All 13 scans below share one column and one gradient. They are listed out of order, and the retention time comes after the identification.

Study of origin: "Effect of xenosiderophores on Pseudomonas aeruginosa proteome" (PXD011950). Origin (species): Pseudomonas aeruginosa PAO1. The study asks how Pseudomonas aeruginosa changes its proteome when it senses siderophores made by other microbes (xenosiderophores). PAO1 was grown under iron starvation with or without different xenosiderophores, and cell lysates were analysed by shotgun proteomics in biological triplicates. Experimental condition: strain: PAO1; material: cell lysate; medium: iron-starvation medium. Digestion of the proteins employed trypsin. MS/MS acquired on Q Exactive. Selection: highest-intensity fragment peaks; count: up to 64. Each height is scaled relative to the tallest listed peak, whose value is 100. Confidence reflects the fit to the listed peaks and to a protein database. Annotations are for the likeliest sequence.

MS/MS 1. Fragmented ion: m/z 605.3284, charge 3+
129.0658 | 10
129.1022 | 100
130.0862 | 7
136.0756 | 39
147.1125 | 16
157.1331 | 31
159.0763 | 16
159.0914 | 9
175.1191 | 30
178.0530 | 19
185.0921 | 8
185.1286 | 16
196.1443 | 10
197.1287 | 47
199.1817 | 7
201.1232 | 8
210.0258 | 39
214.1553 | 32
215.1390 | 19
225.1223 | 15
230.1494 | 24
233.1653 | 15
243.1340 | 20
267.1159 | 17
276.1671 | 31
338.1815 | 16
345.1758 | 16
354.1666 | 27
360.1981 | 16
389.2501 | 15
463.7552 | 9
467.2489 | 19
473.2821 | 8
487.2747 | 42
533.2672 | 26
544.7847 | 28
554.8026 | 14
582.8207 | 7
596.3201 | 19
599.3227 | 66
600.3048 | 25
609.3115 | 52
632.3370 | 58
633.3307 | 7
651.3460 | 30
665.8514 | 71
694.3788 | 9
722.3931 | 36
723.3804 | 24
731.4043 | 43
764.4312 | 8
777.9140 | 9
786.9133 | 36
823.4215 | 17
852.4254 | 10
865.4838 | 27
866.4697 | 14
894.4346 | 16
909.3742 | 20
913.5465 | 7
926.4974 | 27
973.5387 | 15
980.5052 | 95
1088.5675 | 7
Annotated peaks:
| m/z | ion |
|---|---|
| 175.1191 | y1 |
| 214.1553 | a2 |
| 215.1390 | internal IE-CO |
| 225.1223 | b2-NH3 |
| 243.1340 | internal IE |
| 276.1671 | y2 |
| 354.1666 | b3-NH3 |
| 467.2489 | b4-NH3 |
| 487.2747 | y9 2+ |
| 533.2672 | y4 |
| 544.7847 | y10 2+ |
| 582.8207 | b11-H2O 2+ |
| 599.3227 | precursor-H2O 3+ |
| 600.3048 | y11-H2O 2+ |
| 609.3115 | y11 2+ |
| 632.3370 | y5 |
| 665.8514 | y12 2+ |
| 722.3931 | y13 2+ |
| 731.4043 | y6 |
| 777.9140 | y14-H2O 2+ |
| 786.9133 | y14 2+ |
| 823.4215 | b7-H2O |
| 973.5387 | y9 |
| 1088.5675 | y10 |
Assignment: QIELIEDGGKVVQETR 0.99
RT (min): 92.5

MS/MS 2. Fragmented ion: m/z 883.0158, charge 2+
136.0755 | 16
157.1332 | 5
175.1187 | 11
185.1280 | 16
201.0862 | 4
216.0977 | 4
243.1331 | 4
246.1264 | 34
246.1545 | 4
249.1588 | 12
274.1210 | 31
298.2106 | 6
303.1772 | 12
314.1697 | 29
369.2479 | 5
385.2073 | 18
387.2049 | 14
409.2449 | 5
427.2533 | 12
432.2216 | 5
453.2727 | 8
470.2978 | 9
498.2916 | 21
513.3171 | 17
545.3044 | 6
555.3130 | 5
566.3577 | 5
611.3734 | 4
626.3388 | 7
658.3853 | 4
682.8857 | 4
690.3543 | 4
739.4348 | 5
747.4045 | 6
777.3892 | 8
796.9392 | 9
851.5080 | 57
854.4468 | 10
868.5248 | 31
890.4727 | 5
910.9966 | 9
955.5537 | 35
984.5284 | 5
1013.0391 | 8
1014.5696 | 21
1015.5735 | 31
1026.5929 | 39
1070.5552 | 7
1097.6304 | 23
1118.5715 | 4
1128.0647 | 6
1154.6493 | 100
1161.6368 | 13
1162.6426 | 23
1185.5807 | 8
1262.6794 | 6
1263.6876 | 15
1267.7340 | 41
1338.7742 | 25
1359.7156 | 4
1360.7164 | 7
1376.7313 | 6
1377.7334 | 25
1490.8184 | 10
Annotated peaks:
| m/z | ion |
|---|---|
| 157.1332 | a2 |
| 175.1187 | y1 |
| 185.1280 | b2 |
| 201.0862 | internal AE |
| 243.1331 | internal EL |
| 298.2106 | internal LAL |
| 303.1772 | y2 |
| 314.1697 | b3 |
| 385.2073 | internal AELA |
| 409.2449 | b4-H2O |
| 427.2533 | b4 |
| 432.2216 | y3 |
| 470.2978 | a5 |
| 498.2916 | b5 |
| 545.3044 | y4 |
| 566.3577 | internal PLLLE |
| 611.3734 | b6 |
| 658.3853 | y5 |
| 739.4348 | b8 |
| 868.5248 | y7 |
| 955.5537 | y8 |
| 1026.5929 | y9 |
| 1097.6304 | y10 |
| 1154.6493 | y11 |
| 1267.7340 | y12 |
| 1338.7742 | y13 |
Assignment: LAELALGAASPLLLEQR 0.99
Likely also present: C[+57.0215]LLNTFYPQLPAVAR (2+), giving y2 246.1545, b2 274.1210, b3 387.2049, y5 513.3171, y8 851.5080, y9 1014.5696, y10 1161.6368, y11 1262.6794, y12 1376.7313
RT (min): 119.0

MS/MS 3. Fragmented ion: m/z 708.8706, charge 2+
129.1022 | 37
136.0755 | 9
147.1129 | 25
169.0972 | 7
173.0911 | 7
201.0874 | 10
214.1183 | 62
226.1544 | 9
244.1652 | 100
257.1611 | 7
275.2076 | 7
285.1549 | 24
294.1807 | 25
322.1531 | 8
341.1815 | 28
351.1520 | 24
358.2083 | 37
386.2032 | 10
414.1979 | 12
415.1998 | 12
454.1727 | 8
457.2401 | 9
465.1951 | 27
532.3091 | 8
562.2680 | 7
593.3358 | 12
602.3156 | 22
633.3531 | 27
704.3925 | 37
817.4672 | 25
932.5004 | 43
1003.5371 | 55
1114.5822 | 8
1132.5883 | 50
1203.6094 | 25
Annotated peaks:
| m/z | ion |
|---|---|
| 129.1022 | y1-H2O |
| 147.1129 | y1 |
| 173.0911 | internal AT |
| 201.0874 | internal AE |
| 214.1183 | b3 |
| 257.1611 | a4 |
| 275.2076 | y2 |
| 285.1549 | b4 |
| 386.2032 | a5 |
| 414.1979 | b5 |
| 532.3091 | y4 |
| 602.3156 | y11 2+ |
| 633.3531 | y5 |
| 704.3925 | y6 |
| 817.4672 | y7 |
| 932.5004 | y8 |
| 1003.5371 | y9 |
| 1114.5822 | y10-H2O |
| 1132.5883 | y10 |
| 1203.6094 | y11 |
Assignment: GGVAEADIATQEKK 0.99
RT (min): 45.9

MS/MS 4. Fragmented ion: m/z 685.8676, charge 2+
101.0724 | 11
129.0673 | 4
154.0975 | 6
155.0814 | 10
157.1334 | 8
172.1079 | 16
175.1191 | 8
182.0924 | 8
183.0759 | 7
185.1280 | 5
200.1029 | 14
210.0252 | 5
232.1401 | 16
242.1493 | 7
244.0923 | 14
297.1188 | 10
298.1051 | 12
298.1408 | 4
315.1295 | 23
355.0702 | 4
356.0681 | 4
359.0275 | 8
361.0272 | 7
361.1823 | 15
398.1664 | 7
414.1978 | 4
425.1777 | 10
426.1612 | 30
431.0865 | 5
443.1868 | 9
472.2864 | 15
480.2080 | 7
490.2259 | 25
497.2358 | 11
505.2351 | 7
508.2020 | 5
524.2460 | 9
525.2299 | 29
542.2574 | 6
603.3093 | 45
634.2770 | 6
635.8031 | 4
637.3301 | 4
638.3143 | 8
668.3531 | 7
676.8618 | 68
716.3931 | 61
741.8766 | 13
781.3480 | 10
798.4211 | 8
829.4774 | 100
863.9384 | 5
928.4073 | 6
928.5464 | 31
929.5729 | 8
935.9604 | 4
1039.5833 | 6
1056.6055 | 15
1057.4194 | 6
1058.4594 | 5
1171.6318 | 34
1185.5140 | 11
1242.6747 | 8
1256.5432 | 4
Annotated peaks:
| m/z | ion |
|---|---|
| 101.0724 | a1 |
| 172.1079 | a2 |
| 175.1191 | y1 |
| 182.0924 | b2-H2O |
| 183.0759 | b2-NH3 |
| 200.1029 | b2 |
| 232.1401 | y2 |
| 244.0923 | internal DQ |
| 297.1188 | b3-H2O |
| 298.1051 | b3-NH3 |
| 315.1295 | b3 |
| 361.1823 | y3 |
| 414.1978 | internal ADQV |
| 425.1777 | b4-H2O |
| 426.1612 | b4-NH3 |
| 443.1868 | b4 |
| 490.2259 | y4 |
| 524.2460 | b5-H2O |
| 525.2299 | b5-NH3 |
| 542.2574 | b5 |
| 603.3093 | y5 |
| 637.3301 | b6-H2O |
| 638.3143 | b6-NH3 |
| 676.8618 | precursor-H2O 2+ |
| 716.3931 | y6 |
| 829.4774 | y7 |
| 928.5464 | y8 |
| 1039.5833 | y9-NH3 |
| 1056.6055 | y9 |
| 1171.6318 | y10 |
| 1242.6747 | y11 |
Assignment: QADQVLLLEEGR 0.99
RT (min): 90.3

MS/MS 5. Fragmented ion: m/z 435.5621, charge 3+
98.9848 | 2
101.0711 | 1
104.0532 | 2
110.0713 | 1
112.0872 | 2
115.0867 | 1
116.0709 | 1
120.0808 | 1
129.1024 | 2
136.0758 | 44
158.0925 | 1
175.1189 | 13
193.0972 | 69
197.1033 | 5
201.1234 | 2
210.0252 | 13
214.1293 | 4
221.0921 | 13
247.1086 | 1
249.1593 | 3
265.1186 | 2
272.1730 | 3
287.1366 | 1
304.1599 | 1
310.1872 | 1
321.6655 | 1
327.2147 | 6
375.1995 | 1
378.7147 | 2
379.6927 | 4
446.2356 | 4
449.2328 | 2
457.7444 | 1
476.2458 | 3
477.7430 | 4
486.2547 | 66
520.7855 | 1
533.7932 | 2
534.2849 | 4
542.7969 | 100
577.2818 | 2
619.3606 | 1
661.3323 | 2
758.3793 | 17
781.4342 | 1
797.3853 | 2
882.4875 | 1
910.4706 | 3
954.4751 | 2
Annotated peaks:
| m/z | ion |
|---|---|
| 101.0711 | imm Q |
| 112.0872 | imm R-NH3 |
| 136.0758 | imm Y |
| 158.0925 | y1-NH3 |
| 175.1189 | y1 |
| 193.0972 | a2 |
| 214.1293 | internal GR |
| 221.0921 | b2 |
| 287.1366 | y2-NH3 |
| 304.1599 | y2 |
| 327.2147 | internal LGR |
| 375.1995 | y3 |
| 379.6927 | y7 2+ |
| 449.2328 | y8-NH3 2+ |
| 457.7444 | y8 2+ |
| 476.2458 | y4 |
| 477.7430 | y9-NH3 2+ |
| 486.2547 | y9 2+ |
| 533.7932 | y10-H2O 2+ |
| 534.2849 | y10-NH3 2+ |
| 542.7969 | y10 2+ |
| 661.3323 | y6 |
| 758.3793 | y7 |
| 954.4751 | y9-NH3 |
Assignment: GYLGRPGQTAER 0.99
RT (min): 46.9

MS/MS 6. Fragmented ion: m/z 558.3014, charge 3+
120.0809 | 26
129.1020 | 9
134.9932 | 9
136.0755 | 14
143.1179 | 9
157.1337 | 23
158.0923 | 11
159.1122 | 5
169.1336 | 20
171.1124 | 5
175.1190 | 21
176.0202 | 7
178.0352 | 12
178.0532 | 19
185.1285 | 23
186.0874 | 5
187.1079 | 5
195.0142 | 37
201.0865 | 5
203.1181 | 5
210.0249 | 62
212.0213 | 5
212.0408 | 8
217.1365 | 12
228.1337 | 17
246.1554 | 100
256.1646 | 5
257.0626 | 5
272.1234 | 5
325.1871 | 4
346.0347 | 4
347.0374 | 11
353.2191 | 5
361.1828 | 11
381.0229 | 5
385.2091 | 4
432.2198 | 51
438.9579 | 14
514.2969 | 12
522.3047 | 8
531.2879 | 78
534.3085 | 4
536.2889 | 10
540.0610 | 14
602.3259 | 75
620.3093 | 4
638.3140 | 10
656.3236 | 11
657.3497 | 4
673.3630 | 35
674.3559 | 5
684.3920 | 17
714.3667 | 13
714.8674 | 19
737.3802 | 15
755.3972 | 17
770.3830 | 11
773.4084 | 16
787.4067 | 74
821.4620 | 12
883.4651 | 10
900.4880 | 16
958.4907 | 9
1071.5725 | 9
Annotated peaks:
| m/z | ion |
|---|---|
| 143.1179 | internal AV-CO |
| 157.1337 | a2 |
| 158.0923 | y1-NH3 |
| 159.1122 | internal SV-CO |
| 171.1124 | internal AV |
| 175.1190 | y1 |
| 185.1285 | b2 |
| 186.0874 | internal NA |
| 187.1079 | internal SV |
| 201.0865 | internal AE |
| 228.1337 | internal LN |
| 246.1554 | y2 |
| 256.1646 | b3 |
| 272.1234 | internal AAE |
| 361.1828 | y3 |
| 385.2091 | b4 |
| 432.2198 | y4 |
| 531.2879 | y5 |
| 602.3259 | y6 |
| 656.3236 | b7-H2O |
| 673.3630 | y7 |
| 755.3972 | b8-H2O |
| 770.3830 | y8-NH3 |
| 773.4084 | b8 |
| 787.4067 | y8 |
| 883.4651 | y9-NH3 |
| 900.4880 | y9 |
| 1071.5725 | b11 |
Assignment: LAAETTSVLNAAVADAR 0.99
RT (min): 99.6

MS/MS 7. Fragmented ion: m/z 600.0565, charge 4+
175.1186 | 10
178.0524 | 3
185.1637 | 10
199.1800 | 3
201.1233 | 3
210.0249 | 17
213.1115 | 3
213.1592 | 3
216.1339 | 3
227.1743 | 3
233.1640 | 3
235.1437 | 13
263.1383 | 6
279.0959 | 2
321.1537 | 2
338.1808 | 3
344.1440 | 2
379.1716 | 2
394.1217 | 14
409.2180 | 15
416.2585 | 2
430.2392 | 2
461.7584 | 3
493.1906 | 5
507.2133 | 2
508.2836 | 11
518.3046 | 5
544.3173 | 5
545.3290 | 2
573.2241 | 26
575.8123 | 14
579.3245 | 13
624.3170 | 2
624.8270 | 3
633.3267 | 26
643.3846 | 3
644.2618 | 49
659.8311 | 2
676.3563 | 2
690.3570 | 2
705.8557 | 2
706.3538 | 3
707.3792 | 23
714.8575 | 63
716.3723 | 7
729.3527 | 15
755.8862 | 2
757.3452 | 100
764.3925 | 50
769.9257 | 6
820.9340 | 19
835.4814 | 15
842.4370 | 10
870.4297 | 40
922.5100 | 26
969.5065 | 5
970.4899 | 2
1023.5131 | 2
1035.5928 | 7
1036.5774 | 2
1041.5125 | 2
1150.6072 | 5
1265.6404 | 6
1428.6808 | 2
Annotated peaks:
| m/z | ion |
|---|---|
| 175.1186 | y1 |
| 185.1637 | internal IV-CO |
| 199.1800 | internal LI-CO |
| 201.1233 | internal LS |
| 213.1592 | internal IV |
| 216.1339 | internal SK |
| 227.1743 | internal LI |
| 235.1437 | internal VY-CO |
| 263.1383 | internal VY |
| 279.0959 | internal YD |
| 321.1537 | y2-NH3 |
| 338.1808 | y2 |
| 344.1440 | internal DDL |
| 394.1217 | internal YDD |
| 409.2180 | y3 |
| 461.7584 | y8 2+ |
| 493.1906 | internal VYDD |
| 508.2836 | y4 |
| 518.3046 | y9 2+ |
| 573.2241 | b5 |
| 575.8123 | y10 2+ |
| 579.3245 | y5 |
| 624.3170 | y11-H2O 2+ |
| 633.3267 | y11 2+ |
| 644.2618 | b6 |
| 690.3570 | y18 3+ |
| 705.8557 | y12-H2O 2+ |
| 706.3538 | y12-H2O 2+ isotope |
| 707.3792 | y6 |
| 714.8575 | y12 2+ |
| 729.3527 | b13-H2O 2+ |
| 755.8862 | y13-NH3 2+ |
| 757.3452 | b7 |
| 764.3925 | y13 2+ |
| 820.9340 | y14 2+ |
| 835.4814 | y7 |
| 842.4370 | a8 |
| 870.4297 | b8 |
| 922.5100 | y8 |
| 969.5065 | b9 |
| 1035.5928 | y9 |
| 1265.6404 | y11 |
Assignment: DRGEDALIVYDDLSKQAVAYR 0.99
RT (min): 126.5

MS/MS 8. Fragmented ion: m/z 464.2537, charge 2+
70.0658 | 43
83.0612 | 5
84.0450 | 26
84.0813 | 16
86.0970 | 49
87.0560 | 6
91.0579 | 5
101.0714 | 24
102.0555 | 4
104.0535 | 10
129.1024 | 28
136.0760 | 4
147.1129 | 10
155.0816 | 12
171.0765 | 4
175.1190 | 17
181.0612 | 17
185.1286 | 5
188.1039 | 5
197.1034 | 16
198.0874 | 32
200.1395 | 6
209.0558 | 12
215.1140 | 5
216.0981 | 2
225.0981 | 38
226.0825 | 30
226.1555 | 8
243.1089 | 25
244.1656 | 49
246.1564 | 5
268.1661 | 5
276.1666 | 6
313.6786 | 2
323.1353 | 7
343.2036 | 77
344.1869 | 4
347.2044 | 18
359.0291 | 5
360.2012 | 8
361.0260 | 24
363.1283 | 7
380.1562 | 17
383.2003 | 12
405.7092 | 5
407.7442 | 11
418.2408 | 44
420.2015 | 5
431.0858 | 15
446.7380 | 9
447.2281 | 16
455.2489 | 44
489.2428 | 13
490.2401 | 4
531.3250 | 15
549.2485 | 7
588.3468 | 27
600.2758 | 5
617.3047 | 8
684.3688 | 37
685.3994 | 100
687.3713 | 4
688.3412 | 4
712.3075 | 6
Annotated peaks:
| m/z | ion |
|---|---|
| 70.0658 | imm P |
| 84.0450 | imm Q-NH3 |
| 86.0970 | imm L/I |
| 87.0560 | imm N |
| 101.0714 | a1 |
| 155.0816 | internal PG |
| 175.1190 | y1 |
| 215.1140 | a2 |
| 225.0981 | b2-H2O |
| 226.0825 | b2-NH3 |
| 243.1089 | b2 |
| 268.1661 | internal PGL |
| 276.1666 | y2 |
| 323.1353 | b3-NH3 |
| 343.2036 | y7 2+ |
| 347.2044 | y3 |
| 380.1562 | b4-NH3 |
| 418.2408 | y4 |
| 455.2489 | precursor-H2O 2+ |
| 531.3250 | y5 |
| 588.3468 | y6 |
| 685.3994 | y7 |
Assignment: QNPGLAATR 0.99
Likely also present: IAKEEMAQENAR (3+), giving b2 185.1286, y2 246.1564, y3 360.2012, y4 489.2428, y5 617.3047, y6 688.3412
RT (min): 35.0

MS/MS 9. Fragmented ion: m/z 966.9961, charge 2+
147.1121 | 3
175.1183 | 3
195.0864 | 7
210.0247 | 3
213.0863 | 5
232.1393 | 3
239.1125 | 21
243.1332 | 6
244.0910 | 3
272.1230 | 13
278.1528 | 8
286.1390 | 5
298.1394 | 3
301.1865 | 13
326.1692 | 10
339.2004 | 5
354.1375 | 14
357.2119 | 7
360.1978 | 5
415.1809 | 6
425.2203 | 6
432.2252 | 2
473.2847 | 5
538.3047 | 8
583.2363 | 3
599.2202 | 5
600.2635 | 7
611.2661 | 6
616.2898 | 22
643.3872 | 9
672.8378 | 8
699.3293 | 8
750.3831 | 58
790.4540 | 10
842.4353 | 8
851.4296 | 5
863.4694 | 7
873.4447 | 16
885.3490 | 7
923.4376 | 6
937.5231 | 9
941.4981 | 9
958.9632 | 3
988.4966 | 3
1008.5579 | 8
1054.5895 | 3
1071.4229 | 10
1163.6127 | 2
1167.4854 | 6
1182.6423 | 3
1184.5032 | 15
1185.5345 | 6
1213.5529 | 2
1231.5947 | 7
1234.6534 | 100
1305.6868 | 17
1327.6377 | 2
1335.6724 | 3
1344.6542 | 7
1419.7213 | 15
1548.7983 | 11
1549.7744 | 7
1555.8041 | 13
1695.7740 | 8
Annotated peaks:
| m/z | ion |
|---|---|
| 175.1183 | y1 |
| 232.1393 | y2 |
| 272.1230 | b3 |
| 286.1390 | internal DGL |
| 298.1394 | internal APE |
| 360.1978 | y3 |
| 415.1809 | internal DGLE |
| 473.2847 | y4 |
| 611.2661 | b6-NH3 |
| 643.3872 | y6 |
| 699.3293 | b7 |
| 790.4540 | y7 |
| 851.4296 | y16-NH3 2+ |
| 937.5231 | y8 |
| 1008.5579 | y9 |
| 1234.6534 | y11 |
| 1305.6868 | y12 |
| 1419.7213 | y13 |
Assignment: VDGLENAPEAFFGLLQGR 0.99
Likely also present: THDMNTANWIPDLFMK (2+), giving y1 147.1121, b2 239.1125, y2 278.1528, b3 354.1375, y3 425.2203, y4 538.3047, b5 599.2202, y6 750.3831, y7 863.4694, b8 885.3490, b9 1071.4229, b10 1184.5032, y11 1335.6724, y14 1695.7740
RT (min): 129.1

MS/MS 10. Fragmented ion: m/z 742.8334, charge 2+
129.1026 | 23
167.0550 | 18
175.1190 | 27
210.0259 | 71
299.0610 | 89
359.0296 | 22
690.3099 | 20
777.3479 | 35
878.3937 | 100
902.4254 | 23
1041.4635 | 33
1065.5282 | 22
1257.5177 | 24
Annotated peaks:
| m/z | ion |
|---|---|
| 175.1190 | y1 |
| 690.3099 | y6 |
| 777.3479 | y7 |
| 878.3937 | y8 |
| 1041.4635 | y9 |
| 1257.5177 | y11 |
Assignment: LNTDYTSANQDSR 0.99
RT (min): 48.7

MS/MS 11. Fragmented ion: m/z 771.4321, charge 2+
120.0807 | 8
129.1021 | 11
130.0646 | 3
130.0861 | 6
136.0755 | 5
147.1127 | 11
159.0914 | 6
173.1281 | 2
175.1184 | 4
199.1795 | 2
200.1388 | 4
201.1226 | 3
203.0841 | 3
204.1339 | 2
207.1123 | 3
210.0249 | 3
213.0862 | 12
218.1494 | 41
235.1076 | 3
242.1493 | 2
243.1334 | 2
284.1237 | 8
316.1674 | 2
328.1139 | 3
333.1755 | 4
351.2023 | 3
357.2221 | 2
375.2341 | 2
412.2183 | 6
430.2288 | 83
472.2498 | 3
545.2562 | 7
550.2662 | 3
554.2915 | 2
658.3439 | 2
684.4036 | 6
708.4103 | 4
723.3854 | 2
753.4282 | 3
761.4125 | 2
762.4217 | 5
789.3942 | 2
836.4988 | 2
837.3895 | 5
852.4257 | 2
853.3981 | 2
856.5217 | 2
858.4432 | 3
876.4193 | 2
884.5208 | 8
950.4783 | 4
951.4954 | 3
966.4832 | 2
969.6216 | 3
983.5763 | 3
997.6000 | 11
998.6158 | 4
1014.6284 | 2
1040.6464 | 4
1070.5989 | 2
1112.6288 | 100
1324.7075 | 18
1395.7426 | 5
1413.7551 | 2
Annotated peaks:
| m/z | ion |
|---|---|
| 129.1021 | y1-H2O |
| 130.0861 | y1-NH3 |
| 147.1127 | y1 |
| 173.1281 | a2 |
| 200.1388 | y2-H2O |
| 201.1226 | b2 |
| 213.0862 | internal DP |
| 218.1494 | y2 |
| 284.1237 | internal PDA |
| 328.1139 | internal DPD |
| 333.1755 | y3 |
| 357.2221 | b3 |
| 412.2183 | y4-H2O |
| 430.2288 | y4 |
| 472.2498 | b4 |
| 545.2562 | y5 |
| 554.2915 | b5-NH3 |
| 658.3439 | y6 |
| 684.4036 | b6 |
| 753.4282 | b7-H2O |
| 762.4217 | precursor-H2O 2+ |
| 856.5217 | a8 |
| 884.5208 | b8 |
| 997.6000 | b9 |
| 1070.5989 | y10 |
| 1112.6288 | b10 |
| 1324.7075 | b12 |
| 1395.7426 | b13 |
Assignment: SLRDVISLLDPDAK 0.99
RT (min): 130.8

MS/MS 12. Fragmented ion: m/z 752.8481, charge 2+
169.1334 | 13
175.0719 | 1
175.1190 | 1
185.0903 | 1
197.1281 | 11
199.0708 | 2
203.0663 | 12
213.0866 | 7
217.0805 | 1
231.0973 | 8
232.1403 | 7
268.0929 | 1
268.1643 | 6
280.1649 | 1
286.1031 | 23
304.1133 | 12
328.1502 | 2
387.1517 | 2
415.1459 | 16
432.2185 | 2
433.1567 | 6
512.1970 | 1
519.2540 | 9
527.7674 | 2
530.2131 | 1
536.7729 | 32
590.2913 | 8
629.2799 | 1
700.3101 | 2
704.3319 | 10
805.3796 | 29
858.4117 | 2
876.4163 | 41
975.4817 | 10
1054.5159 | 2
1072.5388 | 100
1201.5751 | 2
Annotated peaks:
| m/z | ion |
|---|---|
| 169.1334 | internal PV-CO |
| 175.0719 | a2 |
| 175.1190 | y1 |
| 197.1281 | internal PV |
| 199.0708 | internal DT-H2O |
| 203.0663 | b2 |
| 213.0866 | internal TE-H2O |
| 217.0805 | internal DT |
| 231.0973 | internal TE |
| 232.1403 | y2 |
| 268.1643 | internal PVA |
| 286.1031 | b3-H2O |
| 304.1133 | b3 |
| 328.1502 | internal TEP |
| 415.1459 | b4-H2O |
| 432.2185 | y4 |
| 433.1567 | b4 |
| 512.1970 | b5-H2O |
| 519.2540 | y5 |
| 527.7674 | y11-H2O 2+ |
| 530.2131 | b5 |
| 536.7729 | y11 2+ |
| 590.2913 | y6 |
| 629.2799 | b6 |
| 700.3101 | b7 |
| 704.3319 | y7 |
| 805.3796 | y8 |
| 858.4117 | y9-H2O |
| 876.4163 | y9 |
| 975.4817 | y10 |
| 1072.5388 | y11 |
| 1201.5751 | y12 |
Assignment: SDTEPVATNASAEGR 0.99
RT (min): 43.2

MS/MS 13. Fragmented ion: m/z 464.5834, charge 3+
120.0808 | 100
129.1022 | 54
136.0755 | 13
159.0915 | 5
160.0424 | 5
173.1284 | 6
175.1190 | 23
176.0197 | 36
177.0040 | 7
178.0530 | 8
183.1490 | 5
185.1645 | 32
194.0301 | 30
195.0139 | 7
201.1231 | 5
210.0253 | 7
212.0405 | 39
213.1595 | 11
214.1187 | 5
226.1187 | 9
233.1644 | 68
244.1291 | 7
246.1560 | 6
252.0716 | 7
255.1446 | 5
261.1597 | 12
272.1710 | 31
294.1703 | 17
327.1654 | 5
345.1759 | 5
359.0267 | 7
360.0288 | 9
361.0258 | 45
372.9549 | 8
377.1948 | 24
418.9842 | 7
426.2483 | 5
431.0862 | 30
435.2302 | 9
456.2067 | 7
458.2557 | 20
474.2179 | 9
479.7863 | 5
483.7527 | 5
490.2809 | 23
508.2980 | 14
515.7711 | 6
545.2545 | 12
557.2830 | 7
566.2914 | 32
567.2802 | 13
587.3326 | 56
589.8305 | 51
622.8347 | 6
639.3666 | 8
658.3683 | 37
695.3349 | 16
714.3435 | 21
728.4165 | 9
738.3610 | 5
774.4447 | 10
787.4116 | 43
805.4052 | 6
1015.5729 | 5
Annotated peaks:
| m/z | ion |
|---|---|
| 120.0808 | imm F |
| 175.1190 | y1 |
| 233.1644 | a2 |
| 244.1291 | internal DK |
| 246.1560 | y2 |
| 261.1597 | b2 |
| 294.1703 | y5 2+ |
| 327.1654 | internal TDK-H2O |
| 345.1759 | internal TDK |
| 377.1948 | y3 |
| 458.2557 | y8 2+ |
| 474.2179 | internal TDKE |
| 490.2809 | y4 |
| 515.7711 | y9 2+ |
| 557.2830 | y10-H2O 2+ |
| 566.2914 | y10 2+ |
| 587.3326 | y5 |
| 622.8347 | y11 2+ |
| 658.3683 | y6 |
| 787.4116 | y7 |
| 805.4052 | b7 |
Assignment: FITDKEAPLMAR 0.99
RT (min): 79.5